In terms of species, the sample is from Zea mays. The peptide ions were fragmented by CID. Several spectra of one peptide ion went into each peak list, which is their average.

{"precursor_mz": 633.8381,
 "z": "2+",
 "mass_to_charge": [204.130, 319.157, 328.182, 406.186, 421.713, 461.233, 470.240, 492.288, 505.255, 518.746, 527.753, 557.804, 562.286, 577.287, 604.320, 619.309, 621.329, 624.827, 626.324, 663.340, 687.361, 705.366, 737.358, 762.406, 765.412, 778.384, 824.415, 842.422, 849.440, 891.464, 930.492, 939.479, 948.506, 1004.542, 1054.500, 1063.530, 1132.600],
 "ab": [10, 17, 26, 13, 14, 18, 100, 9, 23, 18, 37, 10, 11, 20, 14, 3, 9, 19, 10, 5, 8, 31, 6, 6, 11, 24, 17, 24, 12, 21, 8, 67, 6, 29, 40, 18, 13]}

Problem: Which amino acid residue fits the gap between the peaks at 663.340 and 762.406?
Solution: The spacing comes out at 99.066. That corresponds to valine (V), residue mass 99.068.

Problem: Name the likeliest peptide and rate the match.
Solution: IVDPHTVSVN(+0.98)GK
Certainty: confident, 99%

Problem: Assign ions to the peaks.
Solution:
* 204.13 = y2
* 319.16 = y3
* 328.18 = b3
* 421.71 = y8++
* 461.23 = y9-H2O++
* 470.24 = y9++
* 505.26 = y5
* 518.75 = y10-H2O++
* 527.75 = y10++
* 562.29 = b5
* 577.29 = y11++
* 604.32 = y6
* 621.33 = internal-PHTVSV
* 624.83 = parent-H2O++
* 663.34 = b6
* 687.36 = y7-H2O
* 705.37 = y7
* 762.41 = b7
* 824.42 = y8-H2O
* 842.42 = y8
* 849.44 = b8
* 930.49 = b9-H2O
* 939.48 = y9
* 948.51 = b9
* 1054.50 = y10
* 1063.53 = b10

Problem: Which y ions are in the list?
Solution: y2, y3, y5, y6, y7, y8, y9, y10 and y11.